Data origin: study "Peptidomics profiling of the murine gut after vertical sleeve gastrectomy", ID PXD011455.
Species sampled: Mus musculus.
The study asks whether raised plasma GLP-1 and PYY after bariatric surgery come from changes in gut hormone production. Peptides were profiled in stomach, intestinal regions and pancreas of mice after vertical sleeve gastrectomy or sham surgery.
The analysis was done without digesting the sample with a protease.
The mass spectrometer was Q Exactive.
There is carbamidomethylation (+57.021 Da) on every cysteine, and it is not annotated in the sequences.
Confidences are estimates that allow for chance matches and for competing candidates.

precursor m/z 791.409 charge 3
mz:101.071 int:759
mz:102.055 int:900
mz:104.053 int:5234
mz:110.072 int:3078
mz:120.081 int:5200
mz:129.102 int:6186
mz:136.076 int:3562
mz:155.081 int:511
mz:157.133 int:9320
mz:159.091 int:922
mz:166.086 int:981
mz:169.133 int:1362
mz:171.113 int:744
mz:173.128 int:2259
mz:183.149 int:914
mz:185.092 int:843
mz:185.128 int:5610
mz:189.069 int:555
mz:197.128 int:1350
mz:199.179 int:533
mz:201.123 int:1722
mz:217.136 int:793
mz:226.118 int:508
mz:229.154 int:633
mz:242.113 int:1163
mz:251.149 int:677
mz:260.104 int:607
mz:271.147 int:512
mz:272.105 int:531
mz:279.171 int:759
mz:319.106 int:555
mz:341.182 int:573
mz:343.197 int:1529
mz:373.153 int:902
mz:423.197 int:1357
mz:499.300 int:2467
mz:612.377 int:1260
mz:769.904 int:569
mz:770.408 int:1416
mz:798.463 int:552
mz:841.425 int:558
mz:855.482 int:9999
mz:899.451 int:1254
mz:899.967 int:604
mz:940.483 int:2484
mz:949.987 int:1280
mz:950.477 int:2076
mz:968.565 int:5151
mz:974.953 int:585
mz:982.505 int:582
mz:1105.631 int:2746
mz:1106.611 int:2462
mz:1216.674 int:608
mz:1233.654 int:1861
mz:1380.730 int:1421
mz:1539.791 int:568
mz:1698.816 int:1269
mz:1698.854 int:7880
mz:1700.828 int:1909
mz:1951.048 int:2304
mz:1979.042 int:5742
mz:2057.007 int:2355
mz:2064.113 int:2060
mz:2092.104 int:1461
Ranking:
  ALMGTTVCSAFQHLGWIRPGLG 0.99
Monoisotopic mass: 2371.1929 Da
Explained intensity: 60%
Backbone bonds with an ion: 14 of 21
From protein: Glutathione S-transferase 3, mitochondrial (Mgst3, Q9CPU4)
Species: Mus musculus
Neutral mass: 2371.205 Da
Residues the ladder does not order: A1-L2, G4-T5, S9-A10, F11-Q12, P19-G22
Peaks accounted for:
* 343.197 = y4
* 499.300 = y5
* 612.377 = y6
* 798.463 = y7
* 855.482 = y8
* 968.565 = y9
* 1105.631 = y10
* 1380.730 = y12
* 769.904 = y14 2+
* 1698.854 = y15
* 899.451 = y16 2+
* 949.987 = y17 2+
* 2057.007 = y19
* 185.128 = b2
* 171.113 = y2-H2O
* 1216.674 = y11-NH3
* 841.425 = y15-NH3 2+
* 157.133 = a2
* 155.081 = int. PG
* 173.128 = int. TV-CO
* 189.069 = int. MG
* 201.123 = int. TV
* 251.149 = int. HL
* 260.104 = int. VC
* 319.106 = int. CSA
* 101.071 = Q immonium
* 104.053 = M immonium
* 110.072 = H immonium
* 120.081 = F immonium
* 159.091 = W immonium